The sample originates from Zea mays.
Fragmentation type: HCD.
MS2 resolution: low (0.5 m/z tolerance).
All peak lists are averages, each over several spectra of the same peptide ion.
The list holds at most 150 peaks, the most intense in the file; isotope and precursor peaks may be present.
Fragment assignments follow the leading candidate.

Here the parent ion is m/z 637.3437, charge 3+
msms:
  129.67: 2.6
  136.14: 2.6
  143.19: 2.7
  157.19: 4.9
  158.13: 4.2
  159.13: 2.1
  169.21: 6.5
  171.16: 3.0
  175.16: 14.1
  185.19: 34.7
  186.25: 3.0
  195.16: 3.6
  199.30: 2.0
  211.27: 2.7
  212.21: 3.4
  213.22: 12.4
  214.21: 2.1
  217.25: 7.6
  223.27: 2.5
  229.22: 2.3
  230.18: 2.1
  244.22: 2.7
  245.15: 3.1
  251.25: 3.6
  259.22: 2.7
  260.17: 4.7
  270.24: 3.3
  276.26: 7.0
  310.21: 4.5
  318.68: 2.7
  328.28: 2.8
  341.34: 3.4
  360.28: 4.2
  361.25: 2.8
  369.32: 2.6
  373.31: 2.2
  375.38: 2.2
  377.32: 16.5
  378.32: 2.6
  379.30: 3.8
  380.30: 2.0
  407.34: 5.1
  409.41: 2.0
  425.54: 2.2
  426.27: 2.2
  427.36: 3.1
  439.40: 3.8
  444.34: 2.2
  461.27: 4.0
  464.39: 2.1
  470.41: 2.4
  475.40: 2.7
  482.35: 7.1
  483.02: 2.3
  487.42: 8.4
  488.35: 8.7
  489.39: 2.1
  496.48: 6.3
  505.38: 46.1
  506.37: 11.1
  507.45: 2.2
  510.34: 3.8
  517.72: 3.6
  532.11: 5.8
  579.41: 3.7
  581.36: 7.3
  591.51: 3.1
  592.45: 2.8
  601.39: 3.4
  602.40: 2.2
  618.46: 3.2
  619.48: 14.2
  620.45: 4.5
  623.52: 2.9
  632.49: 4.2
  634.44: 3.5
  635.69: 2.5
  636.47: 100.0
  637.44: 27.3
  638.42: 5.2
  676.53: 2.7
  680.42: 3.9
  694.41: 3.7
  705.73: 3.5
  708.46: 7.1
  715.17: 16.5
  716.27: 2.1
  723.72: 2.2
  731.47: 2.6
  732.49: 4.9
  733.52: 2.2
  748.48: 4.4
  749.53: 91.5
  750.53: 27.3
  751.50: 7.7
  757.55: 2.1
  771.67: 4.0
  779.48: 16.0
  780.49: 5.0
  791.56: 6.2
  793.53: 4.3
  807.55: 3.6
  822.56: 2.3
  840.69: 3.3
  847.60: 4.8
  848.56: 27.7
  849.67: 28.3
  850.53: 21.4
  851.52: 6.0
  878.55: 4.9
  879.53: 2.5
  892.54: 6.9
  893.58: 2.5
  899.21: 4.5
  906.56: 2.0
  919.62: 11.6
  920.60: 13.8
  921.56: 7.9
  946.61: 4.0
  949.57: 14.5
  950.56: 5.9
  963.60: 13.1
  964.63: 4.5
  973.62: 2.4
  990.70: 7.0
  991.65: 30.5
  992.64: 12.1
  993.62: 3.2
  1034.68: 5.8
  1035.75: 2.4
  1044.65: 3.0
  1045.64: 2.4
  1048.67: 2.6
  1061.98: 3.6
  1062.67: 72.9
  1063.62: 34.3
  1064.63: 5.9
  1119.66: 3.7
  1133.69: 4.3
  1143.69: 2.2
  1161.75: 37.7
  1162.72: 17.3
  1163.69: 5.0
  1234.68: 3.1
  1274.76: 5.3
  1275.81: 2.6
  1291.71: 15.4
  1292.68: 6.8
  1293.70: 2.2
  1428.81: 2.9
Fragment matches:
y1 +R	175.16
y2 +T	276.26
y3 +T	377.32
y4 +Q	505.38
y6 +IM	749.53
y7 +V	848.56
y8 +A	919.62
y9 +A	990.70
y10 +E	1119.66
y11 +D	1234.68
y12 +G	1291.71
y13 +H	1428.81
y13++	715.17
y16++ +GVL	849.67
b2 +LV	213.22
b3 +G	270.24
b4 +V	369.32
b5 +L	482.35
b6 +H	619.48
b7 +G	676.53
b8 +D	791.56
b9 +E	920.60
b10 +A	991.65
b11 +A	1062.67
b12 +V	1161.75
y4-NH3	488.35
y6-H2O	731.47
b5-H2O	464.39
a2	185.19
a10	963.60
y3 M+1	378.32
y4-NH3 M+1	489.39
y4 M+1	506.37
b6 M+1	620.45
y6 M+1	750.53
b9 M+1	921.56
b10 M+1	992.64
b11 M+1	1063.62
b12 M+1	1162.72
y12 M+1	1292.68
Best candidate: LVGVLHGDEAAVIMQTTR
Assignment confidence: 0.99
Chemical formula: C82H140N24O26S
Backbone bonds with an ion: 15 of 17